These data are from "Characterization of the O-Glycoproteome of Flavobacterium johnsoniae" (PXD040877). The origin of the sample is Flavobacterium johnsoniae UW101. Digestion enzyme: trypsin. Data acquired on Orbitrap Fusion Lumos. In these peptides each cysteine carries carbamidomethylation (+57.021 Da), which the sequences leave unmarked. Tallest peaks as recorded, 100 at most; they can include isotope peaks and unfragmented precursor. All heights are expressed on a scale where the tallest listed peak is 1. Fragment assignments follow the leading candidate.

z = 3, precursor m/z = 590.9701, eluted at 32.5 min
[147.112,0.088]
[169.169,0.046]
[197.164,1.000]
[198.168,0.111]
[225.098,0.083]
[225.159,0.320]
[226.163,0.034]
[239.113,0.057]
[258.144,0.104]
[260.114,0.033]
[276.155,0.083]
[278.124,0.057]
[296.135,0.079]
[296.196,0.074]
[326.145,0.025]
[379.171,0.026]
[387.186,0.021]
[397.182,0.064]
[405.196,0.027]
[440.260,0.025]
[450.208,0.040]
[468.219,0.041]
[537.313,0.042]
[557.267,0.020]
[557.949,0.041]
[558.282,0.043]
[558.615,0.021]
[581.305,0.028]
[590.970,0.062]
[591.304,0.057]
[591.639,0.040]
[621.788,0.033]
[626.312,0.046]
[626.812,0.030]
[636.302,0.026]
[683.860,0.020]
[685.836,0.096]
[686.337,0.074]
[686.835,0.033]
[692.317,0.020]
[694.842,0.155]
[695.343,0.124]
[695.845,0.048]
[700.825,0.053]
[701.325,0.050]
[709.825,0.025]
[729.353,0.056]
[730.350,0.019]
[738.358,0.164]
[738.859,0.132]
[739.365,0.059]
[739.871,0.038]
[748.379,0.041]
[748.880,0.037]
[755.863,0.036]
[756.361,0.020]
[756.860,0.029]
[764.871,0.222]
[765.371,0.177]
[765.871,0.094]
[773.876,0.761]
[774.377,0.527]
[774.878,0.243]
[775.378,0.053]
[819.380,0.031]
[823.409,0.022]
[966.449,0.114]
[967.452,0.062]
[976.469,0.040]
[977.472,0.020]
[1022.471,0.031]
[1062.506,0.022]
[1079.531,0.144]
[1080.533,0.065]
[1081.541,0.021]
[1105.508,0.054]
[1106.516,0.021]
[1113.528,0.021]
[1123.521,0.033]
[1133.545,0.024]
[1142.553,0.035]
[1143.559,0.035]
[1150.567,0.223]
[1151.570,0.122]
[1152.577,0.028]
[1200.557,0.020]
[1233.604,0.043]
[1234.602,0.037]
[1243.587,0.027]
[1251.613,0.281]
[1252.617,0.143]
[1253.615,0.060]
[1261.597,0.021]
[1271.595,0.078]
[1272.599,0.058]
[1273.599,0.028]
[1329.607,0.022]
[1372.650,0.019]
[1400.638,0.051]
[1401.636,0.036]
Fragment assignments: 147.112 y1 +K | 276.155 y2 +E | 405.196 y3 +E | 819.380 y6 +REE | 966.449 y7 +F | 1079.531 y8 +I | 1150.567 y9 +A | 1251.613 y10 +T | 626.312 y10^2+ | 694.842 y11^2+ +H | 738.358 y12^2+ +S | 773.876 y13^2+ +A | 823.409 y14^2+ +V | 225.159 b2 +(+26)-VV | 296.196 b3 +A | 683.860 b12^2+ | 748.379 b13^2+ +E | 258.144 y2-H2O | 387.186 y3-H2O | 1062.506 y8-NH3 | 1133.545 y9-NH3 | 1233.604 y10-H2O | 685.836 y11-H2O^2+ | 729.353 y12-H2O^2+ | 764.871 y13-H2O^2+ | 197.164 a2 | 590.970 precursor^3+ | 225.098 int SH | 239.113 int HT | 278.124 int ASH-H2O | 296.135 int ASH | 326.145 int SHT | 397.182 int ASHT | 198.168 a2 isotope | 226.163 b2 isotope | 591.304 precursor^3+ isotope | 591.639 precursor^3+ 2nd isotope | 626.812 y10^2+ isotope | 686.337 y11-H2O^2+ isotope | 686.835 y11-H2O^2+ 2nd isotope | 695.343 y11^2+ isotope | 695.845 y11^2+ 2nd isotope | 738.859 y12^2+ isotope | 739.365 y12^2+ 2nd isotope | 739.871 y12^2+ 3rd isotope | 748.880 b13^2+ isotope | 765.371 y13-H2O^2+ isotope | 765.871 y13-H2O^2+ 2nd isotope | 774.377 y13^2+ isotope | 774.878 y13^2+ 2nd isotope | 775.378 y13^2+ 3rd isotope | 967.452 y7 isotope | 1080.533 y8 isotope | 1081.541 y8 2nd isotope | 1151.570 y9 isotope | 1152.577 y9 2nd isotope | 1234.602 y10-H2O isotope | 1252.617 y10 isotope | 1253.615 y10 2nd isotope
Matches:
1) (+26)-VVASHTAIFREEEEK | very likely, 85%
Modifications: an acetaldehyde adduct on the N-terminus
Intensity explained: 84%
Bond coverage: 12 of 14
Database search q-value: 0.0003
Measured neutral mass: 1769.888 Da
Stretches of unproven order: R10-E12